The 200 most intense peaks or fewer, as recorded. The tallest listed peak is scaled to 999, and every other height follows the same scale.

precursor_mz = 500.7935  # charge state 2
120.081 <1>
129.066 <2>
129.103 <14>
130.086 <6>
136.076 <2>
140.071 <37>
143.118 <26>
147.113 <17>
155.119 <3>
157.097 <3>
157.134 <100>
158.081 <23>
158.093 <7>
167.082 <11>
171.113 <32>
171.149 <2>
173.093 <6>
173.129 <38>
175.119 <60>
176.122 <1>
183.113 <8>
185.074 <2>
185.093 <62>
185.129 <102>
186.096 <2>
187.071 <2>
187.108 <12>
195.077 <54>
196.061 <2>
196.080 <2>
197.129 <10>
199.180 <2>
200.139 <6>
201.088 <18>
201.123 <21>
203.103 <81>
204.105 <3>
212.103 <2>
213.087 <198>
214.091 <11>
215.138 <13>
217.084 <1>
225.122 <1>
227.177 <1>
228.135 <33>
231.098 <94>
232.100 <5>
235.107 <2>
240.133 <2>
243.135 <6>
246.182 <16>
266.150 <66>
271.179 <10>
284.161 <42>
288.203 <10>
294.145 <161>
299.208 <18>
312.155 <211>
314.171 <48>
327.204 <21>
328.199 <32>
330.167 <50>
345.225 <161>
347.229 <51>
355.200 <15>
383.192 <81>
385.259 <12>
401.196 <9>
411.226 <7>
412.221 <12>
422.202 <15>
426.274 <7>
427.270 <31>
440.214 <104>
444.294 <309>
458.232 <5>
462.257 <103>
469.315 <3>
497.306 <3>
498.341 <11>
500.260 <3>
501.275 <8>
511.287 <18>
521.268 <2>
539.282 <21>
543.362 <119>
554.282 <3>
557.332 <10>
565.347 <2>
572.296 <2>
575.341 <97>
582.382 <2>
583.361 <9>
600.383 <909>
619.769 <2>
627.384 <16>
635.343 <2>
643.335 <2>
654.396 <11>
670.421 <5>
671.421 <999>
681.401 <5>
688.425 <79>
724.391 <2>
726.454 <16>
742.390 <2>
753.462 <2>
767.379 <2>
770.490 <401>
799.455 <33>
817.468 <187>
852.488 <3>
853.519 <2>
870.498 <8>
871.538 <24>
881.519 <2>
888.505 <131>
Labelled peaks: 175.12 = y1 +R; 288.20 = y2 +L; 345.23 = y3 +G; 444.29 = y4 +V; 543.36 = y5 +V; 600.38 = y6 +G; 671.42 = y7 +A; 770.49 = y8 +V; 871.54 = y9 +T; 231.10 = b2 +ET; 330.17 = b3 +V; 158.09 = y1-NH3; 271.18 = y2-NH3; 328.20 = y3-NH3; 427.27 = y4-NH3; 583.36 = y6-NH3; 654.40 = y7-NH3; 753.46 = y8-NH3; 853.52 = y9-H2O; 213.09 = b2-H2O; 312.16 = b3-H2O; 383.19 = b4-H2O; 440.21 = b5-H2O; 539.28 = b6-H2O; 203.10 = a2; 129.07 = int. AG; 129.10 = int. GV-CO; 143.12 = int. VA-CO; 157.10 = int. GV; 171.11 = int. VA; 173.13 = int. TV-CO; 183.11 = int. TV-H2O; 201.12 = int. TV; 228.14 = int. VAG; 327.20 = int. VAGV; 176.12 = y1 iso1; 204.11 = a2 iso1; 214.09 = b2-H2O iso1; 232.10 = b2 iso1
Best match: ETVAGVVGLR
Conf.: 99%
Also possible: none found
PTMs: none
Error: +1.2 ppm
Share of listed intensity explained: 70%
Backbone bonds with an ion: 9 of 9
Stretches of unproven order: none

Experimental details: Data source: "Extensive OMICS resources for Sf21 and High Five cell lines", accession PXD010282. Species in the dataset: Spodoptera frugiperda and Trichoplusia ni. Experimental condition: strain: High Five; material: cells; extract: tryptic peptides, high pH reversed-phase prefractionated; method: MaxQuant Andromeda peak list, HCD FTMS. For digestion, trypsin was used. Charge deconvolution was applied to those fragments whose charge was readable.